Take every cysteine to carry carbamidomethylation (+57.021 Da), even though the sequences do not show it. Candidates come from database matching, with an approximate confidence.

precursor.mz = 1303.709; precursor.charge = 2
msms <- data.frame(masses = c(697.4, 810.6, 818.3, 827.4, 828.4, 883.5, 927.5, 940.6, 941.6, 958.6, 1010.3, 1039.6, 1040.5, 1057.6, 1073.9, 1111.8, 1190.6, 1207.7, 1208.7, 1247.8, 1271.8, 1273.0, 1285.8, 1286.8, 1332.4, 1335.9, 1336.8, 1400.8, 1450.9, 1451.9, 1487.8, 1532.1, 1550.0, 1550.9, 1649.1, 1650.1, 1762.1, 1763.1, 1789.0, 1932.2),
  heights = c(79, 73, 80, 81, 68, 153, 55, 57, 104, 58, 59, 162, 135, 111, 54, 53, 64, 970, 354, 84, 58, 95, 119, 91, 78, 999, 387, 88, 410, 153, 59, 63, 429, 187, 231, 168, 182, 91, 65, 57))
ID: MNTLQSGILVVDKPAGVTSHQVVGR, probability 0.90
PTMs: none; Molecular formula: C112H192N34O35S; Protein: tRNA pseudouridine synthase B (truB, U1GB22); Protein positions: 1-25; Order taken from the database: M1-Q5, G7-I8, P14-V17, T18-R25
Fragment ions:
  827.4 b8-18
  883.5 y8
  940.6 b9-18
  941.6 b9-17
  958.6 b9
  1010.3 y20^2
  1039.6 y10 or b10-18
  1057.6 b10
  1190.6 y12-17
  1207.7 y12
  1208.7 y12 isotope
  1271.8 b12
  1335.9 y13
  1336.8 y13 isotope
  1450.9 y14
  1451.9 y14 isotope
  1550.0 y15
  1649.1 y16
  1650.1 y16 isotope
  1762.1 y17
  1763.1 y17 isotope
  1932.2 y19

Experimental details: The sample was obtained from Cutibacterium granulosum DSM 20700. Proteins were digested with trypsin. Acquired on Orbitrap Fusion Lumos with CID. Low-resolution MS/MS; allow 0.5 m/z on fragment masses.